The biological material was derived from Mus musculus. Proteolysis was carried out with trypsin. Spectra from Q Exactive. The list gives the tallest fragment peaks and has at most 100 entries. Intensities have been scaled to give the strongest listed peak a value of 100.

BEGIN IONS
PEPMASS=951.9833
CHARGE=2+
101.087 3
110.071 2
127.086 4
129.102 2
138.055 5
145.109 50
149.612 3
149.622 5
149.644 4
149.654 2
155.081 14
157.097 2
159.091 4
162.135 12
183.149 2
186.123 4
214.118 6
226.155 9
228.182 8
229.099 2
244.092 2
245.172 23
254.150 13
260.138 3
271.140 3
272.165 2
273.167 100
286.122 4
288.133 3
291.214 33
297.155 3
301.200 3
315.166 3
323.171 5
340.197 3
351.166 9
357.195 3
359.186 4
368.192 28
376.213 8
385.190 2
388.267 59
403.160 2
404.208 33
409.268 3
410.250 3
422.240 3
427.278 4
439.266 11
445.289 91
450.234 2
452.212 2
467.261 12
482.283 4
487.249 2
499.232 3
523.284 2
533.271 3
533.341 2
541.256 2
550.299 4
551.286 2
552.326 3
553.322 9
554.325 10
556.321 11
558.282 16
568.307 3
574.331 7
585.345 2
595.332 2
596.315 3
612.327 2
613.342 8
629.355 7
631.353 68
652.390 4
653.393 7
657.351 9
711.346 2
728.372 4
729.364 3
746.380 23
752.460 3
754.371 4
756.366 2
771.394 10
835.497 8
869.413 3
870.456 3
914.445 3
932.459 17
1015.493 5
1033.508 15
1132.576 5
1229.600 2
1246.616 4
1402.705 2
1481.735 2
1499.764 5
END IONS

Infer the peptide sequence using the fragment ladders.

The precursor has m/z 951.9833 and charge 2+, which gives a neutral mass of 1901.952 Da.

y series, C-terminal residue first, counted from water plus a proton (19.018):
y1 291.214: +272.196 = K(+144.10)
y2 388.267: +97.053 = P
y3 445.289: +57.022 = G
y4 574.331: +129.042 = E
y5 631.353: +57.022 = G
y6 746.380: +115.027 = D
y7 932.459: +186.079 = W
y8 1033.508: +101.049 = T
y9 1132.576: +99.068 = V
y10 1246.616: +114.040 = N
y 1402.705: +156.089 = a mass that would fit R, or G + V
y 1499.764: +97.059 = P
Difference between MH+ and the last y ion: 403.20 = a mass that would fit C(+57.02) + V, or M + Q, after taking off the terminal +144.10

b series (read from the N-terminus; start 1.007, a proton):
b1 273.167: +272.160 = Q with the terminal +144.10
b2 404.208: +131.041 = M
b4 558.282: +154.074 = a mass that would fit G + P
b5 657.351: +99.069 = V
b6 771.394: +114.043 = N
b7 870.456: +99.062 = V

Between the cleavages of b 558.282 and y 1402.705, by the precursor mass: 57.02 = G

So the match is [iTRAQ4plex]-QMPGVNVTWDGEGPK[iTRAQ4plex], and its mass works out to 1901.955 Da.

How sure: 0.99
Assignments: 273.167 is b1, 445.289 is y3, 631.353 is y5, 388.267 is y2, 145.109 is tag ion, 291.214 is y1, 404.208 is b2, 368.192 is internal PGVN, 245.172 is a1, 746.380 is y6, 932.459 is y7, 558.282 is b4, 1033.508 is y8, 155.081 is internal PG, 254.150 is internal PGV, 467.261 is internal PGVNV, 556.321 is y4-H2O, 771.394 is b6, 657.351 is b5, 376.213 is a2, 613.342 is y5-H2O, 629.355 is a5, 574.331 is y4, 214.118 is internal VN, 1499.764 is y13, 1132.576 is y9, 1015.493 is y8-H2O, 728.372 is y6-H2O, 427.278 is y3-H2O, 1246.616 is y10, 286.122 is internal MPG, 127.086 is internal PG-CO, 159.091 is imm. W, 754.371 is b6-NH3, 186.123 is internal VN-CO, 870.456 is b7, 914.445 is y7-H2O, 260.138 is internal TW-CO, 297.155 is internal NVT-H2O, 315.166 is internal NVT, 568.307 is internal PGVNVT, 288.133 is internal TW, 271.140 is internal GVN, 403.160 is internal TWD, 541.256 is b4-NH3, 229.099 is internal MP, 244.092 is internal GEG, 1229.600 is y10-NH3, 157.097 is internal GV, 129.102 is internal GV-CO, 1402.705 is y12, 385.190 is internal MPGV